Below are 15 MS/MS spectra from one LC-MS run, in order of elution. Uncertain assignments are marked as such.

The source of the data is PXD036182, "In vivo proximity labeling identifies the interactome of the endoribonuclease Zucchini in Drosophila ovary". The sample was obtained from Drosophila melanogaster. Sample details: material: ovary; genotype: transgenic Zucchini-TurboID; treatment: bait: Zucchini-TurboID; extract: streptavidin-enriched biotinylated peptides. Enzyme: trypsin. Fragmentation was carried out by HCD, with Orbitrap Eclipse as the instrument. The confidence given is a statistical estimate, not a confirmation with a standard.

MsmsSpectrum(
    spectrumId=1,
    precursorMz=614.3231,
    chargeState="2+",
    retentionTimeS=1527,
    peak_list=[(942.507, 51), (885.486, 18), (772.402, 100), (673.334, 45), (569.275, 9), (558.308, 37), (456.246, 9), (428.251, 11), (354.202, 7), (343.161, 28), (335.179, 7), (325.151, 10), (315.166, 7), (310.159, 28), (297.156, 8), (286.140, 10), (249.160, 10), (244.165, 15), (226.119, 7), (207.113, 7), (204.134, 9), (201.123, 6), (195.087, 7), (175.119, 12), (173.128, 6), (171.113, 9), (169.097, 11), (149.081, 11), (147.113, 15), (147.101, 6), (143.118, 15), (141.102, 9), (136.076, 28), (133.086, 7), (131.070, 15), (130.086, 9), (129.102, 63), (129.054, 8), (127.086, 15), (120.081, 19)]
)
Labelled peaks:
* 147.11 = y1 +K
* 204.13 = y2 +G
* 558.31 = y3 +K[+226.0776]
* 673.33 = y4 +D
* 772.40 = y5 +V
* 885.49 = y6 +I
* 942.51 = y7 +G
* 286.14 = b3 +GDL
* 343.16 = b4 +G
* 456.25 = b5 +I
* 129.10 = y1-H2O
* 130.09 = y1-NH3
* 325.15 = b4-H2O
* 315.17 = a4
* 428.25 = a5
* 143.12 = internal-LG-CO
* 171.11 = internal-LG
* 569.28 = internal-VDK[+226.0776]
Suggested sequence: GDLGIVDK[+226.0776]GK
Confidence: 0.90
Matched intensity: 65%; Bonds covered: 7 of 9; Stretches of unproven order: G1-L3

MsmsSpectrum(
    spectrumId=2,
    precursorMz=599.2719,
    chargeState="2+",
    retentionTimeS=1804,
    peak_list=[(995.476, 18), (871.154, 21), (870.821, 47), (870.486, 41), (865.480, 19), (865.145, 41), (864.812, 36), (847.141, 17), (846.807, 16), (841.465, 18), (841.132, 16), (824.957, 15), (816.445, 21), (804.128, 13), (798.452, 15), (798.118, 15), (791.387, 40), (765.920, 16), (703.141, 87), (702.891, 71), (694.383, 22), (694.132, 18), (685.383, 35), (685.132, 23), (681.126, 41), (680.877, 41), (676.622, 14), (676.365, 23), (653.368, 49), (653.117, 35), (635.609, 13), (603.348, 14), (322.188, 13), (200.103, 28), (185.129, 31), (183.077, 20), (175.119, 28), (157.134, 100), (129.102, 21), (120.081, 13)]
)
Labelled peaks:
* 175.12 = y1 +R
* 322.19 = y2 +F
* 676.37 = y3 +K[+226.0776]
* 791.39 = y4 +D
* 995.48 = y6 +GF
* 120.08 = imm(F)
Suggested sequence: SDGFDK[+226.0776]FR
Confidence: 0.40

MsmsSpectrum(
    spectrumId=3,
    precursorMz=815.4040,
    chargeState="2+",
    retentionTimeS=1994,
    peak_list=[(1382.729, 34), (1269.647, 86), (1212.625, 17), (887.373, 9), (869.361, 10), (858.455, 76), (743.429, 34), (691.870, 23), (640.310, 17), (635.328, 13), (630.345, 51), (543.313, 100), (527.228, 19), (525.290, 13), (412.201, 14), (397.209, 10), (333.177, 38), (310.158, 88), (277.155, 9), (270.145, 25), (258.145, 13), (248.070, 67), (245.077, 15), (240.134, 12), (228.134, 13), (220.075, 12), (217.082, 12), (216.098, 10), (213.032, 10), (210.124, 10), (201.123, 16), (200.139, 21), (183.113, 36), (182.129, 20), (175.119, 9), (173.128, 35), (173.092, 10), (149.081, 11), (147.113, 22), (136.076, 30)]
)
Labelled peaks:
* 147.11 = y1 +K
* 333.18 = y3 +GE
* 543.31 = y5 +PL
* 630.35 = y6 +S
* 743.43 = y7 +L
* 858.46 = y8 +D
* 1212.63 = y9 +K[+226.0776]
* 1269.65 = y10 +G
* 635.33 = y10 2+
* 1382.73 = y11 +L
* 691.87 = y11 2+
* 248.07 = b2 +SC[+57.0215]
* 887.37 = b6
* 258.15 = y2-H2O
* 869.36 = b6-H2O
* 640.31 = b10-H2O 2+
* 220.08 = a2
* 173.13 = internal-LS-CO
* 183.11 = internal-LS-H2O
* 201.12 = internal-LS
* 397.21 = internal-PLGE
* 412.20 = internal-GK[+226.0776]
* 527.23 = internal-GK[+226.0776]D
Suggested sequence: SC[+57.0215]LGK[+226.0776]DLSPLGEK
Confidence: 0.90
Matched intensity: 70%; Bonds covered: 9 of 12; Stretches of unproven order: S1-C2, P9-L10, G11-E12

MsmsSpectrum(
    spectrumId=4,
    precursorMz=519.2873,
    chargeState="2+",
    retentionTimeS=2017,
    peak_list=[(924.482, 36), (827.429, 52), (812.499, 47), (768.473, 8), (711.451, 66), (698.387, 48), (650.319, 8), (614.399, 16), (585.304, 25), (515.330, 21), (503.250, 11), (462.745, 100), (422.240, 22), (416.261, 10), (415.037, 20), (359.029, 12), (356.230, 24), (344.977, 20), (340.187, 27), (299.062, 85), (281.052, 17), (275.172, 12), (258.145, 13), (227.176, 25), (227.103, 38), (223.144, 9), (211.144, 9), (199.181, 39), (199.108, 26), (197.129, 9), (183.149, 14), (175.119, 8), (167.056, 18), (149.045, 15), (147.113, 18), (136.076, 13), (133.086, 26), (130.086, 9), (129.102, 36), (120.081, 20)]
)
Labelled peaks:
* 147.11 = y1 +K
* 275.17 = y2 +Q
* 422.24 = y3 +F
* 585.30 = y4 +Y
* 698.39 = y5 +L
* 827.43 = y6 +E
* 924.48 = y7 +P
* 462.75 = y7 2+
* 211.14 = b2 +LP
* 340.19 = b3 +E
* 129.10 = y1-H2O
* 130.09 = y1-NH3
* 258.15 = y2-NH3
* 183.15 = a2
* 199.11 = internal-PE-CO
* 227.10 = internal-PE
* 503.25 = internal-PELY
* 650.32 = internal-PELYF
* 120.08 = imm(F)
* 136.08 = imm(Y)
Suggested sequence: LPELYFQK
Confidence: 0.99
Matched intensity: 52%; Bonds covered: 7 of 7; Stretches of unproven order: none

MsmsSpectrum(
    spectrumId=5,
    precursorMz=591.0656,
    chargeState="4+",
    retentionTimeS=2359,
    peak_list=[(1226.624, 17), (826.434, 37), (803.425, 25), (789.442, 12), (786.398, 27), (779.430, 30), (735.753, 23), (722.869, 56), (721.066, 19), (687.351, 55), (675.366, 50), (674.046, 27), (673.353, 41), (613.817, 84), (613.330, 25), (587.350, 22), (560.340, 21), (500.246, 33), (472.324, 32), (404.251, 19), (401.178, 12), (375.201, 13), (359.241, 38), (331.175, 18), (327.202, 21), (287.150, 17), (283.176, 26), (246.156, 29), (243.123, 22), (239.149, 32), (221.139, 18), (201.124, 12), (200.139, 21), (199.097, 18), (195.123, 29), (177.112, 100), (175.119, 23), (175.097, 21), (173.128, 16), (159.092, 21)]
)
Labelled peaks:
* 404.25 = y4
* 560.34 = y6 +GV
* 675.37 = y7 +D
* 803.43 = y8 +Q
* 201.12 = b2 +SL
* 1226.62 = b11
* 613.82 = b11 2+
* 687.35 = b12 2+ +F
* 722.87 = b13 2+ +A
* 786.40 = y8-NH3
* 789.44 = b7-NH3
* 173.13 = a2
Suggested sequence: SLAHLRQESFGFALQDGVSAVK at M+1
Confidence: 0.90
Matched intensity: 34%; Bonds covered: 8 of 21; Stretches of unproven order: S1-L2, A3-G11, G17-V18, S19-K22

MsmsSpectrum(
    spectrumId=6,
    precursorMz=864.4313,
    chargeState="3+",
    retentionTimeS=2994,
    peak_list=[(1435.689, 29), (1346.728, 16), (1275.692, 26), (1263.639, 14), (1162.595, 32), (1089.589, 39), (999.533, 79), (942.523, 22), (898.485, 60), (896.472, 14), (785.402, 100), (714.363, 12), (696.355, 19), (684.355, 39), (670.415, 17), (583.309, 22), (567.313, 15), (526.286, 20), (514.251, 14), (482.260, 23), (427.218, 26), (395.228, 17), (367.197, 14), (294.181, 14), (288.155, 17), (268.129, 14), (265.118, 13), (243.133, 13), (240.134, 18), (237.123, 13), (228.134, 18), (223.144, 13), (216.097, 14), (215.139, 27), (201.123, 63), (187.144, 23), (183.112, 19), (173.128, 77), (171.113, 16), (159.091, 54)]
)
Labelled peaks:
* 294.18 = y2 +FK
* 395.23 = y3 +T
* 482.26 = y4 +S
* 583.31 = y5 +T
* 684.36 = y6 +T
* 785.40 = y7 +T
* 898.49 = y8 +L
* 999.53 = y9 +T
* 1162.60 = y10 +Y
* 1263.64 = y11 +T
* 1435.69 = y13 +GD
* 201.12 = b2 +SL
* 288.16 = b3 +S
* 714.36 = b7
* 183.11 = b2-H2O
* 367.20 = b4-H2O
* 567.31 = b6-H2O
* 696.36 = b7-H2O
* 896.47 = b9-H2O
* 173.13 = a2
* 187.14 = internal-TL-CO
* 215.14 = internal-TL
* 237.12 = internal-TY-CO
* 243.13 = internal-LE
* 265.12 = internal-TY
* 427.22 = internal-PTVE
* 526.29 = internal-PTVEV
Suggested sequence: SLSPTVEVTLEGDTYTLTTTSTFK
Confidence: 0.90
Matched intensity: 74%; Bonds covered: 14 of 23; Stretches of unproven order: S1-L2, P4-E7, V8-E11, G12-D13, F23-K24

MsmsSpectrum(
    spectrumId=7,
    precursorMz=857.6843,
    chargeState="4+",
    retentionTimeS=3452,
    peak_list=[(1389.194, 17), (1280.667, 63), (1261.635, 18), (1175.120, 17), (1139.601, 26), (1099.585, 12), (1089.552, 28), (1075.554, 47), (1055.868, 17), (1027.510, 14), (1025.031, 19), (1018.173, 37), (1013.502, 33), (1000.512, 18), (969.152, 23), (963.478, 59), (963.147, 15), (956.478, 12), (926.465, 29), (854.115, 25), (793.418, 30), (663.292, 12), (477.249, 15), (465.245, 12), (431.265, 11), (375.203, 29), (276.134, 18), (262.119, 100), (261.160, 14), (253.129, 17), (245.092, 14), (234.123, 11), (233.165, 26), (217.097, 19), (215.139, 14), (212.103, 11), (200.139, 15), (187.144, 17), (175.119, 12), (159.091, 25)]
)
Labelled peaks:
* 175.12 = y1 +R
* 663.29 = y5
* 1025.03 = y18 2+
* 1075.55 = y19 2+ +T
* 1139.60 = y20 2+ +K
* 1175.12 = y21 2+ +A
* 1280.67 = y23 2+ +PN
* 854.12 = y23 3+
* 1389.19 = y25 2+ +GC[+57.0215]
* 926.47 = y25 3+
* 969.15 = y26 3+ +Q
* 1018.17 = y27 3+ +F
* 1055.87 = y28 3+ +L
* 262.12 = b2 +FN
* 375.20 = b3 +L
* 245.09 = b2-NH3
* 234.12 = a2
* 187.14 = internal-TL-CO
* 200.14 = internal-AK
* 212.10 = internal-PN
* 215.14 = internal-TL
* 233.17 = internal-LF-CO
* 261.16 = internal-LF
* 276.13 = internal-FQ
Suggested sequence: FNLFQGC[+57.0215]PNAKTSTLILRGGAEQFLEETER at M+1
Confidence: 0.90
Matched intensity: 64%; Bonds covered: 11 of 29; Stretches of unproven order: F1-N2, G6-C7, P8-N9, S13-L25, E26-E29

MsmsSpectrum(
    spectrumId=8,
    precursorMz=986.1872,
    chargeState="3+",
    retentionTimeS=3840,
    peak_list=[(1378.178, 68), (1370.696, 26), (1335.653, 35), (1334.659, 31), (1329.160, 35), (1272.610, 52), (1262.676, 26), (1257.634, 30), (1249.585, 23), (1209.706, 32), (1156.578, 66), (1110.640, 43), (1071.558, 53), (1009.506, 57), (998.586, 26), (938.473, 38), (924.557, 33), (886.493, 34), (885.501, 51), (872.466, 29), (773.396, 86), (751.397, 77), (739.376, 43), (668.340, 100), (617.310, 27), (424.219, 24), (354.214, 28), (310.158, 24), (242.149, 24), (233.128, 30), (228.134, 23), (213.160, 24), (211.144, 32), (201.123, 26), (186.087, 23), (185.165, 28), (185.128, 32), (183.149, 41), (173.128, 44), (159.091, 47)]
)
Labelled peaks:
* 424.22 = y4
* 668.34 = y6 +PF
* 739.38 = y7 +A
* 938.47 = y9 +AQ
* 1009.51 = y10 +A
* 1156.58 = y11 +F
* 213.16 = b2 +IV
* 924.56 = b10
* 1110.64 = b11 +W
* 1209.71 = b12 +V
* 354.21 = b8-NH3 2+
* 185.17 = a2
* 228.13 = internal-GGL
* 159.09 = imm(W)
Suggested sequence: IVGGLRAGTVWVNTYNVFAAQAPFGGYK
Confidence: 0.90
Matched intensity: 37%; Bonds covered: 10 of 27; Stretches of unproven order: I1-V2, G3-V10, N13-V17, A20-Q21, P23-F24, G25-K28

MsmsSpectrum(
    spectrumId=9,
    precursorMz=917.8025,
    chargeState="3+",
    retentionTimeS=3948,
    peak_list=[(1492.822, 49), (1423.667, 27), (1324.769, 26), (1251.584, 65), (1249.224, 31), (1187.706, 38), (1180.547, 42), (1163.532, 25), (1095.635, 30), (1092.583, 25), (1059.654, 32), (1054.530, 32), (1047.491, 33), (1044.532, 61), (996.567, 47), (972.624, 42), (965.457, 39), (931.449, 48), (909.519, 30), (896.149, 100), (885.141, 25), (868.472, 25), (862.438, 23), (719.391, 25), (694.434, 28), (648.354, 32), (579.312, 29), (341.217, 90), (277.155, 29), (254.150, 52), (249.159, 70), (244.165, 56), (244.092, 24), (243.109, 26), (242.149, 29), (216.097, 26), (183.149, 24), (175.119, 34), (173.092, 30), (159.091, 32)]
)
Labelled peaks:
* 648.35 = y6
* 719.39 = y7 +A
* 965.46 = y9 +DM
* 1180.55 = y11 +NT
* 1251.58 = y12 +A
* 1423.67 = y14 +TA
* 277.16 = b2 +YI
* 931.45 = b8
* 1044.53 = b9 +I
* 249.16 = a2
Suggested sequence: YIENPNSIILAVTAANTDMATSEALK at M+1
Confidence: 0.90
Matched intensity: 29%; Bonds covered: 9 of 25; Stretches of unproven order: Y1-I2, E3-I8, L10-V12, T13-A14, N16-T17, D18-M19, T21-K26

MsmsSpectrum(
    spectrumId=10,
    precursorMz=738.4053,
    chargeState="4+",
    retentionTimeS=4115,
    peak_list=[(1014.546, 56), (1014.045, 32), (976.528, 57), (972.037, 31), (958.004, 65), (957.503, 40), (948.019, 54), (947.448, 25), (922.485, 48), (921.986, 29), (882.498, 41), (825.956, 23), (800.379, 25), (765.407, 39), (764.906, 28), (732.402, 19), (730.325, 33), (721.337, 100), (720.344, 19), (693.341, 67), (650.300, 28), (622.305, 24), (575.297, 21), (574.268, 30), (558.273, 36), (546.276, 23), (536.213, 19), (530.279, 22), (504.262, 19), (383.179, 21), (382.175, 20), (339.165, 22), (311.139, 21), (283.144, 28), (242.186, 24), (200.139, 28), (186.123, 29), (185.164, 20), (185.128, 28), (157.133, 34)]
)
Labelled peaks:
* 800.38 = y6
* 947.45 = y7 +F
* 185.16 = a2
Suggested sequence: IVFLKNLQLQHLNIEAQFFEDVYK at M+1
Confidence: 0.40

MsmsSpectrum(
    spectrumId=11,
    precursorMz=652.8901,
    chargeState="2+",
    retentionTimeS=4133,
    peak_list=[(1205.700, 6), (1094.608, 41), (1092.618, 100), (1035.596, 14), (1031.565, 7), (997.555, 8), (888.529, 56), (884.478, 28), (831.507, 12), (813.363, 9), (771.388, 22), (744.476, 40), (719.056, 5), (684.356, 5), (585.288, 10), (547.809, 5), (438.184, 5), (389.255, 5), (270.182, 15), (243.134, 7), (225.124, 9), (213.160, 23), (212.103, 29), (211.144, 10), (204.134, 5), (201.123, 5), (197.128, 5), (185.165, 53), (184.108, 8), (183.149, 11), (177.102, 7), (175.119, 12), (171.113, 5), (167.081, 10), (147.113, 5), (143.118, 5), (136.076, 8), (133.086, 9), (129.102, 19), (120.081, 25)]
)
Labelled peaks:
* 175.12 = y1 +R
* 744.48 = y6
* 831.51 = y7 +S
* 888.53 = y8 +G
* 1035.60 = y9 +F
* 1092.62 = y10 +G
* 1205.70 = y11 +L
* 213.16 = b2 +VL
* 270.18 = b3 +G
* 185.17 = a2
* 143.12 = internal-LG-CO
* 171.11 = internal-LG
* 120.08 = imm(F)
Suggested sequence: VLGFGSPFLIVR
Confidence: 0.99
Matched intensity: 55%; Bonds covered: 7 of 11; Stretches of unproven order: P7-V11

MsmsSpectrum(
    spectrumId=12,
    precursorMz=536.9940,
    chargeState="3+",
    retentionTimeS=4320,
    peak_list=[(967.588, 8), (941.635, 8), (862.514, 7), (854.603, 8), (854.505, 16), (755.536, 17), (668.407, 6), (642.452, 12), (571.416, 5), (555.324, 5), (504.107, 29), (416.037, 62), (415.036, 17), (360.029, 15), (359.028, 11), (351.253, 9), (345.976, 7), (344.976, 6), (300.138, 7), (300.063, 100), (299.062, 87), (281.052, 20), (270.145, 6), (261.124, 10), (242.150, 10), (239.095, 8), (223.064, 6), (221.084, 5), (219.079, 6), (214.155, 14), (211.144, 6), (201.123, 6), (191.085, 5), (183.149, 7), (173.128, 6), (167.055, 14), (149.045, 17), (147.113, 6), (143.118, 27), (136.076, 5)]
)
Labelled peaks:
* 147.11 = y1 +K
* 555.32 = y5
* 668.41 = y6 +L
* 854.51 = y8 +SV
* 967.59 = y9 +I
* 242.15 = b2 +[+57.0215]-LA
* 201.12 = y4-NH3 2+
* 143.12 = a1
* 214.16 = a2
Suggested sequence: [+57.0215]-LAISSLISVLHTGLK
Confidence: 0.40

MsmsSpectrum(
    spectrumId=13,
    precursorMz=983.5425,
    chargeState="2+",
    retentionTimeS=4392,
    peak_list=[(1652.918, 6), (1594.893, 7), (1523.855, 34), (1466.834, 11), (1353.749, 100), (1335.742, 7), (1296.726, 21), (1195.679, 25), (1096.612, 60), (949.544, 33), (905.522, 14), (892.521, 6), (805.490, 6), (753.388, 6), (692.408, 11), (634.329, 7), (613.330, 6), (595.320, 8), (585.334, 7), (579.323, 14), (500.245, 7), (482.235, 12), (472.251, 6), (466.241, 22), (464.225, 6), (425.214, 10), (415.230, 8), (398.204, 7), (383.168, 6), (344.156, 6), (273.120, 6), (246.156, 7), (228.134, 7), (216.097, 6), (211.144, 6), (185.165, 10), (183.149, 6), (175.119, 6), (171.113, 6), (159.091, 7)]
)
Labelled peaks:
* 175.12 = y1 +R
* 246.16 = y2 +A
* 466.24 = y4 +GY
* 579.32 = y5 +I
* 692.41 = y6 +I
* 805.49 = y7 +L
* 892.52 = y8 +S
* 949.54 = y9 +G
* 1096.61 = y10 +F
* 1195.68 = y11 +V
* 1296.73 = y12 +T
* 1353.75 = y13 +G
* 1466.83 = y14 +I
* 1523.86 = y15 +G
* 1594.89 = y16 +A
* 171.11 = b2 +VA
* 228.13 = b3 +G
* 500.25 = b7
* 613.33 = b8 +I
* 1335.74 = y13-H2O
* 425.21 = b6-H2O
* 482.24 = b7-H2O
* 595.32 = b8-H2O
* 753.39 = b10-H2O
* 472.25 = a7
* 585.33 = a8
* 216.10 = internal-AGS
* 273.12 = internal-AGSG
Suggested sequence: VAGSGAGIGTVFGSLIIGYAR
Confidence: 0.99
Matched intensity: 84%; Bonds covered: 17 of 20; Stretches of unproven order: V1-A2, S4-G5, G18-Y19

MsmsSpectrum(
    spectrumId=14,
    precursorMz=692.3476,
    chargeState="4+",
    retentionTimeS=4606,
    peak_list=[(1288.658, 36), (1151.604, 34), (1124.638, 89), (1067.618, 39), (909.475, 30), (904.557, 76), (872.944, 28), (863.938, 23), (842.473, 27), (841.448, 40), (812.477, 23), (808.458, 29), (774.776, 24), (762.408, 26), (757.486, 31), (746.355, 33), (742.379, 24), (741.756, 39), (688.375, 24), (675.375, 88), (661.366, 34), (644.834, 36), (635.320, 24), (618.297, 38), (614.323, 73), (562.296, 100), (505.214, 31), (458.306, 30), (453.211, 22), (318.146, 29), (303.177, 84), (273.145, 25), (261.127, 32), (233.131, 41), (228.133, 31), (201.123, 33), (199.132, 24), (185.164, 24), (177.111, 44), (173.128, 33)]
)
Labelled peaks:
* 562.30 = y5
* 661.37 = y6 +V
* 762.41 = y7 +T
* 909.48 = y8 +F
* 1151.60 = y10 +EI
* 1288.66 = y11 +H
* 644.83 = y11 2+
* 872.94 = y15 2+
* 635.32 = b5
* 863.94 = y15-H2O 2+
* 505.21 = b4-NH3
* 618.30 = b5-NH3
* 746.36 = b6-NH3
* 453.21 = b7-H2O 2+
Suggested sequence: QAH[+57.0215]QIQC[+57.0215]VEDLVHEIFTVGPNFK
Confidence: 0.30

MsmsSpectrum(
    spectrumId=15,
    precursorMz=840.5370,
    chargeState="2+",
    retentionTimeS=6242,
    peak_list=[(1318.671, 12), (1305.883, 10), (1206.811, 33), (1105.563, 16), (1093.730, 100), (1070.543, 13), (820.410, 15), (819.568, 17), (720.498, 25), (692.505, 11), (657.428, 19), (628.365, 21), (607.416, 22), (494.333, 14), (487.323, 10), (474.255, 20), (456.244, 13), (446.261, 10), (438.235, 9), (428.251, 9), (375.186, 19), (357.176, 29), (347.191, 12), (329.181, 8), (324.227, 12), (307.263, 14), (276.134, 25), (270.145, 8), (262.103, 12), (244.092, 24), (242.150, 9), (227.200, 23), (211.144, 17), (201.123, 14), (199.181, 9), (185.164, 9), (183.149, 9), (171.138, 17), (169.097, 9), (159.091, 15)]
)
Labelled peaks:
* 487.32 = y4
* 657.43 = y6 +GL
* 1093.73 = y10
* 1206.81 = y11 +L
* 1305.88 = y12 +V
* 262.10 = b3 +SSS
* 375.19 = b4 +L
* 474.26 = b5 +V
* 244.09 = b3-H2O
* 357.18 = b4-H2O
* 456.24 = b5-H2O
* 347.19 = a4
* 446.26 = a5
* 183.15 = internal-LP-CO
* 201.12 = internal-SL
* 211.14 = internal-LP
* 324.23 = internal-LPL
* 494.33 = internal-PLLLG
* 607.42 = internal-PLLLGL
Suggested sequence: SSSLVLPLLLGLLVQK
Confidence: 0.90
Matched intensity: 57%; Bonds covered: 6 of 15; Stretches of unproven order: P7-L10, G11-L12, L13-K16